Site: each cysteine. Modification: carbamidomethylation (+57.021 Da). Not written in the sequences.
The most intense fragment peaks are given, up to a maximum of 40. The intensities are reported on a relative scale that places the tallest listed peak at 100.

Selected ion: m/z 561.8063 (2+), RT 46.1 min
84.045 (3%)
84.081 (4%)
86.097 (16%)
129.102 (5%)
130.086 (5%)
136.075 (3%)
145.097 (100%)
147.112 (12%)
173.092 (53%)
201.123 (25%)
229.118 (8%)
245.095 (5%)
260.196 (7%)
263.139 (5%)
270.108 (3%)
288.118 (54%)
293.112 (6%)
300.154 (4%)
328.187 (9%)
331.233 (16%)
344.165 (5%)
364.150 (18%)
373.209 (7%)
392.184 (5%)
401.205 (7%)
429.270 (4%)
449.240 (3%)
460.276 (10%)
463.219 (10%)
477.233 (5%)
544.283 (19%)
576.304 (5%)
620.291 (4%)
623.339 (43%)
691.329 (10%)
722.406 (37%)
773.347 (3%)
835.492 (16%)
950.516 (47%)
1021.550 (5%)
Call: TADLVYEAIK, probability 0.99
Modifications: none; Formula: C51H83N11O17; Matched intensity: 91%; Cleavages seen: 9 of 9; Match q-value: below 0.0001; Observed mass: 1121.598 Da
Peak identities:
147.112 y1
260.196 y2
331.233 y3
460.276 y4
623.339 y5
722.406 y6
835.492 y7
950.516 y8
1021.550 y9
173.092 b2
288.118 b3
401.205 b4
129.102 y1-H2O
130.086 y1-NH3
270.108 b3-H2O
145.097 a2
373.209 a4
201.123 int DL-CO
229.118 int DL
263.139 int VY
293.112 int YE
300.154 int ADL
328.187 int DLV
364.150 int YEA
392.184 int VYE
463.219 int VYEA
477.233 int YEAI
84.045 imm. E-H2O
84.081 imm. K-NH3
86.097 imm. L/I
136.075 imm. Y

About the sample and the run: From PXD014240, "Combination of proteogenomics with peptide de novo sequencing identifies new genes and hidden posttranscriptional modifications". The origin of the sample is Sordaria macrospora. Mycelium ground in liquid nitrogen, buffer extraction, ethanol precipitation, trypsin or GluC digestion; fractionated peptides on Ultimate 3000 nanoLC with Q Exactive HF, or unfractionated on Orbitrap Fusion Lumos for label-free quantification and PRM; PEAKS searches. Conditions of this sample: strain: R19027 (wild type); genotype: wild type; genome: PRJNA391581; material: mycelium; time: 7 days; medium: BMM liquid medium; method: trypsin digestion, pH 8. Cleavage enzyme: trypsin.